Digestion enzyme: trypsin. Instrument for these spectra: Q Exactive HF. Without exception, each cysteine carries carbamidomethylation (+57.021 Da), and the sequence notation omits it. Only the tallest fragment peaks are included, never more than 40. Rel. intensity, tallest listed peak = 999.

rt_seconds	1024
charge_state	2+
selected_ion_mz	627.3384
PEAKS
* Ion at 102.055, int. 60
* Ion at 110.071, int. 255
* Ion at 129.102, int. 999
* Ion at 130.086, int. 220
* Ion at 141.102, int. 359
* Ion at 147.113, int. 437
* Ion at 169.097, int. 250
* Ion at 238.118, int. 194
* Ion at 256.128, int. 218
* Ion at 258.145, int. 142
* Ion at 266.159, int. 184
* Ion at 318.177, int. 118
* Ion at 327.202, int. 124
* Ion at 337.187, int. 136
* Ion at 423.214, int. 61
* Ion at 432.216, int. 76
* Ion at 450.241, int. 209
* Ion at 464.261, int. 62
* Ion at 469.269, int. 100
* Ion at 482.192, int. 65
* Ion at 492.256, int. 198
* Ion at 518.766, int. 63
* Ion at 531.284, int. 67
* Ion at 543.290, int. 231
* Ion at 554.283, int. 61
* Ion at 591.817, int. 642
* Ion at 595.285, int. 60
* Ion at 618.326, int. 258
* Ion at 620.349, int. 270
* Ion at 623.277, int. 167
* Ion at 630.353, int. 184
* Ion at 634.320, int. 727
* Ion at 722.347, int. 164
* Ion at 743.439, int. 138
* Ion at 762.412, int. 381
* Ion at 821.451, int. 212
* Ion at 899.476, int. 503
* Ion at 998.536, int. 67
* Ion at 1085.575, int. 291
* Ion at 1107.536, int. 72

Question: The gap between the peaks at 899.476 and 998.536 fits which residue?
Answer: The observed gap, 99.060, agrees with the residue mass of valine (V), 99.068.

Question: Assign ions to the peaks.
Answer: y1 +K 147.11; y5 634.32; y6 +K 762.41; y7 +H 899.48; y7^2 450.24; y8 +V 998.54; y9 +S 1085.58; y9^2 543.29; y10^2 +P 591.82; b2 +AP 169.10; b3 +S 256.13; b5 +VH 492.26; b6 +K 620.35; b10^2 554.28; y1-H2O 129.10; y1-NH3 130.09; y2-H2O 258.15; b3-H2O 238.12; b4-H2O 337.19; a2 141.10; a5 464.26; prec-H2O^2 618.33; int HK 266.16; E immonium 102.06; H immonium 110.07

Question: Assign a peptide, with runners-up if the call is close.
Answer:
#1 APSVHKPNFEK (prob. 0.99)
Probable second peptide in the scan: AEDGHLVVNGNK/2 at m/z 626.82, with y3 318.18; b6 623.28; y6 630.35; b7 722.35; y7 743.44